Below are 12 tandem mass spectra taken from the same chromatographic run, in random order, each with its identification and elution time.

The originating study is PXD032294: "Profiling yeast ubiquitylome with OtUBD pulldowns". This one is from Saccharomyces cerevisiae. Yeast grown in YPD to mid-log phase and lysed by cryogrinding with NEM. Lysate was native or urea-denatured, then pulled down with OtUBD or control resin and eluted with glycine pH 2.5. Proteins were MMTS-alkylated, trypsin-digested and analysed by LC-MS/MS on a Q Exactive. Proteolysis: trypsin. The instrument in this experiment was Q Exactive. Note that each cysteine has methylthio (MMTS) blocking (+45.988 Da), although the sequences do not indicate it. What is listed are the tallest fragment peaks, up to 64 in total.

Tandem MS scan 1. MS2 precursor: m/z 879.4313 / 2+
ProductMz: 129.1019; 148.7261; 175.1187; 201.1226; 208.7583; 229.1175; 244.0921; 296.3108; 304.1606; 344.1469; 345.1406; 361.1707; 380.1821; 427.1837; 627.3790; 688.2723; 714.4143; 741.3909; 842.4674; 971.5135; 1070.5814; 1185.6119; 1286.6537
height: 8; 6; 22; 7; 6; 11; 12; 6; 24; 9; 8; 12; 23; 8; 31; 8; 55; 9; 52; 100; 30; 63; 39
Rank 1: LDDQTDVEQSPLLER, 0.99
Annotation:
m/z 175.12: y1
m/z 201.12: a2
m/z 229.12: b2
m/z 244.09: DQ internal
m/z 304.16: y2
m/z 344.15: b3
m/z 345.14: DQT internal
m/z 627.38: y5
m/z 688.27: b6
m/z 714.41: y6
m/z 842.47: y7
m/z 971.51: y8
m/z 1070.58: y9
m/z 1185.61: y10
m/z 1286.65: y11
Elution time: 90.3 minutes

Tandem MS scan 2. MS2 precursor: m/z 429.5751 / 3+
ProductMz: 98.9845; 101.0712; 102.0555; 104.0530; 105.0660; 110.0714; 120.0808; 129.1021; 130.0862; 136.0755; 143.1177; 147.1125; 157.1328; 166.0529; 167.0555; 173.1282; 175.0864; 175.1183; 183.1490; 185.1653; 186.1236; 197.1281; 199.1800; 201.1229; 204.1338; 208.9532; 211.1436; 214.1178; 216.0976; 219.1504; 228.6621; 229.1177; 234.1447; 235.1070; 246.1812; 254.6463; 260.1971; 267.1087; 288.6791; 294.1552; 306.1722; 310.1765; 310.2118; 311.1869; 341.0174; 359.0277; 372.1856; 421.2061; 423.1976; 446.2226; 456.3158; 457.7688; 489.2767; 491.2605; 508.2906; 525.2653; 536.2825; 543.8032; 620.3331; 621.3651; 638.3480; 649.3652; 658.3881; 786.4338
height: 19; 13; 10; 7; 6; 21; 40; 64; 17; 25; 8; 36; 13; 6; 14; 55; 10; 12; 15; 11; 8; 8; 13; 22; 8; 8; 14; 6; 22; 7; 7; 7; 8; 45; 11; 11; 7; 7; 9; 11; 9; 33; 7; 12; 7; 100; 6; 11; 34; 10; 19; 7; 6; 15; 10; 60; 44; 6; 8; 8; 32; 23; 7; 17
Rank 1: GVHELLLSQYK, 0.99
Annotation:
m/z 101.07: imm. Q
m/z 102.06: imm. E
m/z 110.07: imm. H
m/z 129.10: a2
m/z 130.09: y1-17
m/z 136.08: imm. Y
m/z 147.11: y1
m/z 294.16: b3
m/z 310.18: y2
m/z 421.21: y3-17
m/z 423.20: b4
m/z 489.28: b9^2
m/z 525.27: y4
m/z 536.28: b5
m/z 620.33: y5-18
m/z 638.35: y5
m/z 649.37: b6
Elution time: 84.9 minutes

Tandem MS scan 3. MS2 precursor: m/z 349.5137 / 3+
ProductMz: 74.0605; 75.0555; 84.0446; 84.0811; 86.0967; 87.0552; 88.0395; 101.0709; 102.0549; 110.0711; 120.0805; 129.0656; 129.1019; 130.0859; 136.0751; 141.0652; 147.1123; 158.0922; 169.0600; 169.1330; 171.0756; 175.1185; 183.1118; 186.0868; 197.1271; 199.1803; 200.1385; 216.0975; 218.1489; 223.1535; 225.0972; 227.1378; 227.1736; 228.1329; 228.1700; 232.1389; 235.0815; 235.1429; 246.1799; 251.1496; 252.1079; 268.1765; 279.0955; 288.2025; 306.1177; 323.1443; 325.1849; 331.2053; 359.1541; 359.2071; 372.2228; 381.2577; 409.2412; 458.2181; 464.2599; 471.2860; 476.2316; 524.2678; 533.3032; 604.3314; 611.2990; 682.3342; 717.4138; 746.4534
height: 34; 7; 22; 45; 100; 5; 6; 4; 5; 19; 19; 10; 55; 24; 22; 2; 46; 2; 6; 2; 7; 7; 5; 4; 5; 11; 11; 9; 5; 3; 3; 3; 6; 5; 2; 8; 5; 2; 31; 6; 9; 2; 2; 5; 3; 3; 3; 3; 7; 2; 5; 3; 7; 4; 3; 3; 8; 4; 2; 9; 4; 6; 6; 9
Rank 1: ANHLSDYVK, 0.99
Annotation:
m/z 74.06: y1^2
m/z 84.08: imm. K-17
m/z 86.10: imm. L/I
m/z 87.06: imm. N
m/z 88.04: imm. D
m/z 110.07: imm. H
m/z 129.10: y1-18
m/z 130.09: y1-17
m/z 136.08: imm. Y
m/z 147.11: y1
m/z 158.09: a2
m/z 169.06: b2-17
m/z 186.09: b2
m/z 223.15: HL-28 internal
m/z 228.17: y2-18
m/z 246.18: y2
m/z 251.15: HL internal
m/z 252.11: NH internal
m/z 279.10: DY internal
m/z 306.12: b3-17
m/z 323.14: b3
m/z 409.24: y3
m/z 524.27: y4
m/z 611.30: y5
Elution time: 48.5 minutes

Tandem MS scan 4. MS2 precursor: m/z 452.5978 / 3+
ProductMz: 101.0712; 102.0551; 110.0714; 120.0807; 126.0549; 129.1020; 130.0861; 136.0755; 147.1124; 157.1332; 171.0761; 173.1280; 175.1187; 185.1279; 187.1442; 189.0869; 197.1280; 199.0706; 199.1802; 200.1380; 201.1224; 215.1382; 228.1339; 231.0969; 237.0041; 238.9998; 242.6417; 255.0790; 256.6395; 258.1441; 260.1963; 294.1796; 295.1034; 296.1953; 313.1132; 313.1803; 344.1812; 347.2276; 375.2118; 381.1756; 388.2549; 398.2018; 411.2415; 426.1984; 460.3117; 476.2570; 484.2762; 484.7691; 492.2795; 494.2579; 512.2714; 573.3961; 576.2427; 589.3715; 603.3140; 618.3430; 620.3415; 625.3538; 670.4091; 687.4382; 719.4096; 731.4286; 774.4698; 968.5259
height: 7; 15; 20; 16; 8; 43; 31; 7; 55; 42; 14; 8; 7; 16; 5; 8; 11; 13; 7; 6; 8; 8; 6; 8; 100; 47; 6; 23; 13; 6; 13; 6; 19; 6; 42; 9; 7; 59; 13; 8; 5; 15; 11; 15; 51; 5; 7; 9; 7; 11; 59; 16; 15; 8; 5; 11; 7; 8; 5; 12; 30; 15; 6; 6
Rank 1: RFAHILTELQK, 0.99
Annotation:
m/z 101.07: imm. Q
m/z 102.06: imm. E
m/z 110.07: imm. H
m/z 120.08: imm. F
m/z 129.10: y1-18
m/z 130.09: y1-17
m/z 147.11: y1
m/z 256.64: b4^2
m/z 258.14: y2-17
m/z 313.18: b5^2
m/z 344.18: LTE internal
m/z 375.21: b3
m/z 388.25: y3
m/z 411.24: b7-18^2
m/z 476.26: b8-17^2
m/z 484.28: a4
m/z 484.77: b8^2
m/z 494.26: b4-18
m/z 512.27: b4
m/z 618.34: y5
m/z 625.35: b5
m/z 731.43: y6
m/z 968.53: b8
Elution time: 78.2 minutes

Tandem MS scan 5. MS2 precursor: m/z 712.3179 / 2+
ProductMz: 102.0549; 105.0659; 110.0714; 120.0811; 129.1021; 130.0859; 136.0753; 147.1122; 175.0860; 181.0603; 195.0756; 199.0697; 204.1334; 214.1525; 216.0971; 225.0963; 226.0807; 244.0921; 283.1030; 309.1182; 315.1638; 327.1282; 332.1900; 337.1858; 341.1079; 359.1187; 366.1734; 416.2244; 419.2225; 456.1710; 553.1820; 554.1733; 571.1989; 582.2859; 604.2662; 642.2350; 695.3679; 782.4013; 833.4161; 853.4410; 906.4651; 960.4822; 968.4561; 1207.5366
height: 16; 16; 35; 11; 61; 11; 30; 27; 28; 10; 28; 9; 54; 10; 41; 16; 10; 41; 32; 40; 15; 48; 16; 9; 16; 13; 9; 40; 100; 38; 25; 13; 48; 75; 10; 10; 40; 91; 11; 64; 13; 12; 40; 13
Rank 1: [Gln->pyro-Glu]-QTNEDASLYSQGK, 0.99
Annotation:
m/z 102.05: imm. E
m/z 129.10: y1-18
m/z 130.09: y1-17
m/z 136.08: imm. Y
m/z 147.11: y1
m/z 195.08: b2-18
m/z 204.13: y2
m/z 216.10: TN internal
m/z 226.08: NE-18 internal
m/z 244.09: NE internal
m/z 309.12: b3-18
m/z 315.16: y3-17
m/z 327.13: b3
m/z 332.19: y3
m/z 341.11: NED-18 internal
m/z 359.12: NED internal
m/z 419.22: y4
m/z 456.17: b4
m/z 553.18: b5-18
m/z 554.17: b5-17
m/z 571.20: b5
m/z 582.29: y5
m/z 642.24: b6
m/z 695.37: y6
m/z 782.40: y7
m/z 853.44: y8
m/z 968.46: y9
Elution time: 58.5 minutes

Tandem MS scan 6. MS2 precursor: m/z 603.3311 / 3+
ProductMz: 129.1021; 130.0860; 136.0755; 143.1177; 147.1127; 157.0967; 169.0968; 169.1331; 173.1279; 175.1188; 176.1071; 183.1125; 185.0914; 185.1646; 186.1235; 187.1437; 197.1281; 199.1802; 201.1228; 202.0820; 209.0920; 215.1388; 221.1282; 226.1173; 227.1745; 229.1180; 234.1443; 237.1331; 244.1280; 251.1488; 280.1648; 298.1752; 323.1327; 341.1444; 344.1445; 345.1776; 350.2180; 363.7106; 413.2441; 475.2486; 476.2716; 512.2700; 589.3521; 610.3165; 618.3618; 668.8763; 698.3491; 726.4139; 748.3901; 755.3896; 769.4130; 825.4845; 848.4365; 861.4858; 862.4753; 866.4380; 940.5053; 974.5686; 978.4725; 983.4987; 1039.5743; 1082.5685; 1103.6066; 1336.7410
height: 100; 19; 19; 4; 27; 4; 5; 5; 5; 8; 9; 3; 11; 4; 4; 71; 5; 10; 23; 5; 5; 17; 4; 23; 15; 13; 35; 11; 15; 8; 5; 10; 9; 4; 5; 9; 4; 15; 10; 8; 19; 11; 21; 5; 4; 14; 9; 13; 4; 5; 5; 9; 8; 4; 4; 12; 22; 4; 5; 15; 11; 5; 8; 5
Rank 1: LDDKPSLVDVHLLESK, 0.99
Annotation:
m/z 129.10: y1-18
m/z 130.09: y1-17
m/z 147.11: y1
m/z 201.12: a2
m/z 229.12: b2
m/z 234.14: y2
m/z 280.16: PSL-18 internal
m/z 298.18: PSL internal
m/z 344.14: b3
m/z 345.18: y3-18
m/z 350.22: VHL internal
m/z 363.71: y6^2
m/z 413.24: y7^2
m/z 476.27: y4
m/z 512.27: PSLVD internal
m/z 589.35: y5
m/z 610.32: b11^2
m/z 668.88: y12^2
m/z 726.41: y6
m/z 769.41: b7
m/z 825.48: y7
m/z 940.51: y8
m/z 983.50: b9
m/z 1039.57: y9
m/z 1082.57: b10
m/z 1336.74: y12
Elution time: 106.3 minutes

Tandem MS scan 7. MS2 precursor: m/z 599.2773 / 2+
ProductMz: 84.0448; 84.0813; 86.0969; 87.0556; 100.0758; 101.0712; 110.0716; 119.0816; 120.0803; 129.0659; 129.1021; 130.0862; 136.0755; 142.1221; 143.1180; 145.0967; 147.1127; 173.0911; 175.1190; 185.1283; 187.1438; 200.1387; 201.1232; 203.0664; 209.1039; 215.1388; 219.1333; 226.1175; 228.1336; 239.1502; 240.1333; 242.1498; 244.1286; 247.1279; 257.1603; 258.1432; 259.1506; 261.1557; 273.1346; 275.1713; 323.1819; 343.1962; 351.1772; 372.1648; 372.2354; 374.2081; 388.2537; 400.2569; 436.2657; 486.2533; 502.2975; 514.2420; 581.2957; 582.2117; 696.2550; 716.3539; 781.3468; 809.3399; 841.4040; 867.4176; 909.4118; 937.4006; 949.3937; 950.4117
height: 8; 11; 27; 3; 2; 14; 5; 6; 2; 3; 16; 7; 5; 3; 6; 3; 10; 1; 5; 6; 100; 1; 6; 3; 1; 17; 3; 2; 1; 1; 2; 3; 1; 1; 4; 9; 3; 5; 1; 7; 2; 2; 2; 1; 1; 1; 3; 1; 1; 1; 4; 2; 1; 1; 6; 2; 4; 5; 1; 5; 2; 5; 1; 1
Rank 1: RCFENLQNK, 0.99
Annotation:
m/z 84.04: imm. E-18
m/z 84.08: imm. K-17
m/z 86.10: imm. L/I
m/z 87.06: imm. N
m/z 101.07: imm. Q
m/z 120.08: imm. F
m/z 129.10: y1-18
m/z 130.09: y1-17
m/z 147.11: y1
m/z 244.13: y2-17
m/z 261.16: y2
m/z 502.30: y4
m/z 582.21: b4
m/z 696.26: b5
m/z 781.35: a6
m/z 809.34: b6
m/z 937.40: b7
Elution time: 53.6 minutes

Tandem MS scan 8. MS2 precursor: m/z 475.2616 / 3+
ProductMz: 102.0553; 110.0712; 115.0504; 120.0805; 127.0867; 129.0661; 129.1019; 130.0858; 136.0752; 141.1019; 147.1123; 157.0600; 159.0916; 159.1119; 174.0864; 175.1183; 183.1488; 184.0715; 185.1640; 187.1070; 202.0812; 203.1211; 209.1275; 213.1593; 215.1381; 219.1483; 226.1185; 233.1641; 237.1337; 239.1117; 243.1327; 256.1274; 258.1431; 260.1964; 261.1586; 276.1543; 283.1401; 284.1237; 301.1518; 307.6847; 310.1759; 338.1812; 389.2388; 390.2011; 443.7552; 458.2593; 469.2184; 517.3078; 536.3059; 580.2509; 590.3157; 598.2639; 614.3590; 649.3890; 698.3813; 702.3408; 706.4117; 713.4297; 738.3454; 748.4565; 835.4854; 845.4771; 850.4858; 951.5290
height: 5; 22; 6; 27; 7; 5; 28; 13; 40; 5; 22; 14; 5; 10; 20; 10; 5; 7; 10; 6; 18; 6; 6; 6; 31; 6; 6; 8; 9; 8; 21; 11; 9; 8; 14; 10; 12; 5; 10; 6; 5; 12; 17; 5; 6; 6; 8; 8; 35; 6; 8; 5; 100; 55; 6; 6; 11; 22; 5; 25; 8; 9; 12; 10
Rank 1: IEMVTHVPSALAR, 0.99
Annotation:
m/z 102.06: imm. E
m/z 110.07: imm. H
m/z 175.12: y1
m/z 215.14: a2
m/z 243.13: b2
m/z 256.13: PSA internal
m/z 307.68: y6^2
m/z 338.18: VTH internal
m/z 469.22: MVTH internal
m/z 517.31: y5
m/z 614.36: y6
m/z 713.43: y7
m/z 850.49: y8
m/z 951.53: y9
Elution time: 89.8 minutes

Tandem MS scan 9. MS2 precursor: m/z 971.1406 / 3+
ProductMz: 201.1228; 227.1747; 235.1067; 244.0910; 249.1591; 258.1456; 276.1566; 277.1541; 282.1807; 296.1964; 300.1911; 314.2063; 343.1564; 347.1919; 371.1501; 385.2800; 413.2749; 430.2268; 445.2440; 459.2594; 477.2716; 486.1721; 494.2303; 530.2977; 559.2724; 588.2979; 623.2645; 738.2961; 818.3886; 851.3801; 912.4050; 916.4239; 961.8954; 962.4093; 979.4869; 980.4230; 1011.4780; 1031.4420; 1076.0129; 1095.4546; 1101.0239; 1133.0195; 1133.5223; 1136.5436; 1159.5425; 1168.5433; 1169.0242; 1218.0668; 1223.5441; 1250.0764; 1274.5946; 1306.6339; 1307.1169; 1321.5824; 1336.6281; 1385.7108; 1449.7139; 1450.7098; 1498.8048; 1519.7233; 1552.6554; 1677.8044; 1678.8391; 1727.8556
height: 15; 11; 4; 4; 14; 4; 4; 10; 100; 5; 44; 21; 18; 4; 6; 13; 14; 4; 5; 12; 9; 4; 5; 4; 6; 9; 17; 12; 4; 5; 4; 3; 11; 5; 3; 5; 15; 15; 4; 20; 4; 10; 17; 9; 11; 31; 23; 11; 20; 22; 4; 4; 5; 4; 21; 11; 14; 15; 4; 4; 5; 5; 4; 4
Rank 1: VSLLYANETENDILLKDELDEM[Oxidation]AEK, 0.99
Annotation:
m/z 201.12: SL internal
m/z 227.17: LL internal
m/z 235.11: YA internal
m/z 244.09: NE internal
m/z 249.16: LY-28 internal
m/z 258.15: y2-18
m/z 276.16: y2
m/z 277.15: LY internal
m/z 282.18: b3-18
m/z 296.20: SLL-18 internal
m/z 300.19: b3
m/z 314.21: SLL internal
m/z 347.19: y3
m/z 385.28: a4
m/z 413.27: b4
m/z 430.23: y4-64
m/z 477.27: SLLY internal
m/z 494.23: y4
m/z 559.27: y5-64
m/z 623.26: y5
m/z 738.30: y6
m/z 851.38: y7
m/z 916.42: y8-64
m/z 962.41: y8-18
m/z 979.49: y17-64^2
m/z 980.42: y8
m/z 1011.48: y17^2
m/z 1076.01: y18^2
m/z 1095.45: y9
m/z 1101.02: y19-64^2
m/z 1133.02: y19^2
m/z 1133.52: y19^2 M+1
m/z 1136.54: y20-64^2
m/z 1159.54: y20-18^2
m/z 1168.54: y20^2
m/z 1218.07: y21-64^2
m/z 1223.54: y10
m/z 1250.08: y21^2
m/z 1274.59: b22-17^2
m/z 1336.63: y11
m/z 1385.71: y12-64
m/z 1449.71: y12
m/z 1450.71: y12 M+1
m/z 1498.80: y13-64
m/z 1677.80: y14
Elution time: 134.4 minutes

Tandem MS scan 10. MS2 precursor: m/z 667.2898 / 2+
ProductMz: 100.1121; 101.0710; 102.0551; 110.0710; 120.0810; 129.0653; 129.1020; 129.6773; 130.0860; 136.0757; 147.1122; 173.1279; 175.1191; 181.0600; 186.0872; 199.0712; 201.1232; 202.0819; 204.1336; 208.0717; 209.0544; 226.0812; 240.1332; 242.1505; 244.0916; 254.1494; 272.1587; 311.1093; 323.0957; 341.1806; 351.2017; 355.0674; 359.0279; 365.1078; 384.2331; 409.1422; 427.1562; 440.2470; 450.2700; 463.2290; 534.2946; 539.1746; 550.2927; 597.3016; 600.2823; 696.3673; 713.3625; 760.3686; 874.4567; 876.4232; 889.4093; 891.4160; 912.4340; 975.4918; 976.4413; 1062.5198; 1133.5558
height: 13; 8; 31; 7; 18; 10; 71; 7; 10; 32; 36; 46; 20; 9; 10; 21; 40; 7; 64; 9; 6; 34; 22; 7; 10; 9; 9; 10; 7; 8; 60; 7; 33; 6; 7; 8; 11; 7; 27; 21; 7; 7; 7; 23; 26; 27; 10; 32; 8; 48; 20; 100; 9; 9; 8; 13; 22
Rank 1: ENNSEYM[Oxidation]VFGK, 0.99
Annotation:
m/z 102.06: a1
m/z 120.08: imm. F
m/z 129.10: y1-18
m/z 130.09: y1-17
m/z 136.08: imm. Y
m/z 147.11: y1
m/z 204.13: y2
m/z 226.08: b2-18
m/z 244.09: b2
m/z 351.20: y3
m/z 427.16: b4-18
m/z 450.27: y4
m/z 597.30: y5
m/z 696.37: y6-64
m/z 760.37: y6
m/z 889.41: y7
m/z 976.44: y8
Elution time: 68.5 minutes

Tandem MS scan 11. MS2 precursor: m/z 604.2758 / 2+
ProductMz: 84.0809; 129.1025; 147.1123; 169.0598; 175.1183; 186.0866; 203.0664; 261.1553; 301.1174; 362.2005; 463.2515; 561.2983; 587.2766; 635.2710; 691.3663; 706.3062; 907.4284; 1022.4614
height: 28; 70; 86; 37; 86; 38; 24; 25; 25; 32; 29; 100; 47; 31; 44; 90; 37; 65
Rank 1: ANDSEDLTTNK, 0.99
Annotation:
m/z 84.08: imm. K-17
m/z 129.10: y1-18
m/z 147.11: y1
m/z 169.06: b2-17
m/z 186.09: b2
m/z 203.07: DS internal
m/z 261.16: y2
m/z 301.12: b3
m/z 362.20: y3
m/z 463.25: y4
m/z 691.37: y6
m/z 907.43: y8
m/z 1022.46: y9
Elution time: 30.3 minutes

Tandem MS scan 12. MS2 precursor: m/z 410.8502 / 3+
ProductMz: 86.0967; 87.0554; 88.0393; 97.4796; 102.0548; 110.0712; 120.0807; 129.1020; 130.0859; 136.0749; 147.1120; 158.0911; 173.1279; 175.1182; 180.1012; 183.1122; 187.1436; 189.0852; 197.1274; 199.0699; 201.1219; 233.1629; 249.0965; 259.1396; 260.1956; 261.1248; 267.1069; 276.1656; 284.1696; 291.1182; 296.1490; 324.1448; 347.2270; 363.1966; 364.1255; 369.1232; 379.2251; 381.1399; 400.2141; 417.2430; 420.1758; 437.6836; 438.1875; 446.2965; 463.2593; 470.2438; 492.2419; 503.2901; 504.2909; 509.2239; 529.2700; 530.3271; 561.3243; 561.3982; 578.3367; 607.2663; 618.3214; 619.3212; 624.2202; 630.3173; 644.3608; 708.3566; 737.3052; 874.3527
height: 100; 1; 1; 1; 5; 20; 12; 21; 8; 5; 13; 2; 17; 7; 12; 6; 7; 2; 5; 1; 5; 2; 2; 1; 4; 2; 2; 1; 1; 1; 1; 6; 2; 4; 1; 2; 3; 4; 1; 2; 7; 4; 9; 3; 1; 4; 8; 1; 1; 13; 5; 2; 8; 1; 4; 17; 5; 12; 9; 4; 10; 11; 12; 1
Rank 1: INEHLNEGCR, 0.99
Annotation:
m/z 86.10: imm. L/I
m/z 87.06: imm. N
m/z 102.05: imm. E
m/z 110.07: imm. H
m/z 158.09: y1-17
m/z 175.12: y1
m/z 381.14: y3
m/z 437.68: y7^2
m/z 624.22: y5
m/z 737.31: y6
m/z 874.35: y7
Elution time: 49.0 minutes